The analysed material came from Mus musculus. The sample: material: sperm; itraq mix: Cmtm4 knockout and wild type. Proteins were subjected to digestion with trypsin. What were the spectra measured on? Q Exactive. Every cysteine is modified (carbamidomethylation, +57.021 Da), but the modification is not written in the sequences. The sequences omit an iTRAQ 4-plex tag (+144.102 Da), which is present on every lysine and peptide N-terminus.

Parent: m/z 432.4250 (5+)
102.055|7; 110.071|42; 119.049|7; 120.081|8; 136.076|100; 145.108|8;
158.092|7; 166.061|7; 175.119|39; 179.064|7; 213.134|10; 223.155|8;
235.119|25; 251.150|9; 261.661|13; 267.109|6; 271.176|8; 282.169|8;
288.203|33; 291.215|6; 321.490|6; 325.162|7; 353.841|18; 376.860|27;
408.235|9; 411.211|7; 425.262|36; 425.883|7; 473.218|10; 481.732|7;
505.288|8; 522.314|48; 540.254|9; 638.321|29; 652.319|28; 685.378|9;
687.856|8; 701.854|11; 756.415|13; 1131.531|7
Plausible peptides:
- HEEHERPPFVAYPHLR [very strong, 99%]
Modified residues: only the fixed ones; Chemical formula: C96[13C]3H144N29[15N]O25; Calculated mass: 2157.0990 Da; Mass error: -4.8 ppm; Intensity explained: 83%; Backbone bonds with an ion: 12 of 15; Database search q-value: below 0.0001; Protein match: Cytochrome c oxidase subunit 6A1, mitochondrial (Cox6a1, P43024); Position in protein: 65-80; Organism: Mus musculus; Observed mass: 2157.089 Da; Stretches of unproven order: H4-R6, P8-F9
Explained peaks: [(102.055, "E immonium"), (110.071, "H immonium"), (120.081, "F immonium"), (136.076, "Y immonium"), (145.108, "tag ion"), (158.092, "y1-17"), (175.119, "y1"), (213.134, "y3^2"), (223.155, "internal HL-28"), (235.119, "internal PH"), (251.150, "internal HL"), (261.661, "y4^2"), (267.109, "internal EH"), (271.176, "y2-17"), (282.169, "b1"), (288.203, "y2"), (321.490, "b6^3"), (353.841, "b7^3"), (408.235, "y3-17"), (411.211, "b2"), (425.262, "y3"), (473.218, "b6-17^2"), (481.732, "b6^2"), (505.288, "y4-17"), (522.314, "y4"), (540.254, "b3"), (652.319, "b9^2"), (685.378, "y5"), (701.854, "b10^2"), (756.415, "y6")]